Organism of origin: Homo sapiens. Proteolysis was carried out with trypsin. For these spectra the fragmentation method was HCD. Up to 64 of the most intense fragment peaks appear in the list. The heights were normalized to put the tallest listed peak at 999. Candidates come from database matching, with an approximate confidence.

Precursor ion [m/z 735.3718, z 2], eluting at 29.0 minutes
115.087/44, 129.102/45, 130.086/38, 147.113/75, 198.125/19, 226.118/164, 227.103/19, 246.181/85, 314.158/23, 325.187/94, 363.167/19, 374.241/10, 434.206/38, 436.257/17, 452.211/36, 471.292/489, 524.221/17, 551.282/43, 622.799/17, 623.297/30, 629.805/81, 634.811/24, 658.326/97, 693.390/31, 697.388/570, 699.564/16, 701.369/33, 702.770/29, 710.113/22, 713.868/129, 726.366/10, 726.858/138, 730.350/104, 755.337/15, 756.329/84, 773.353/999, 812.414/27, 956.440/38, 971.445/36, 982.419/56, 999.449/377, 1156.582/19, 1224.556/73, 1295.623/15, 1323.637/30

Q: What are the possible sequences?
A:
1. [+43.0058]-NRSSAVDPEPQVK [firm, 99%]

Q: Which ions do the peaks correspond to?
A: y1-18 = 129.10; y1-17 = 130.09; y1 = 147.11; internal-PQ-28 = 198.13; internal-PQ = 226.12; internal-PE = 227.10; y2 = 246.18; b2 = 314.16; internal-PQV = 325.19; y3 = 374.24; internal-PEPQ = 452.21; y4 = 471.29; internal-PEPQV = 551.28; b6 = 658.33; y6 = 697.39; precursor-18^2 = 726.37; precursor-17^2 = 726.86; b7-18 = 755.34; b7-17 = 756.33; b7 = 773.35; y7 = 812.41; b9-17 = 982.42; b9 = 999.45; y11 = 1156.58; b11 = 1224.56; b12 = 1323.64

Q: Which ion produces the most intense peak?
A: At m/z 773.353: b7, corresponding to the first 7 residues (NRSSAVD), charge 1+.

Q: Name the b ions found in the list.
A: b2, b6, b7, b9, b11 and b12.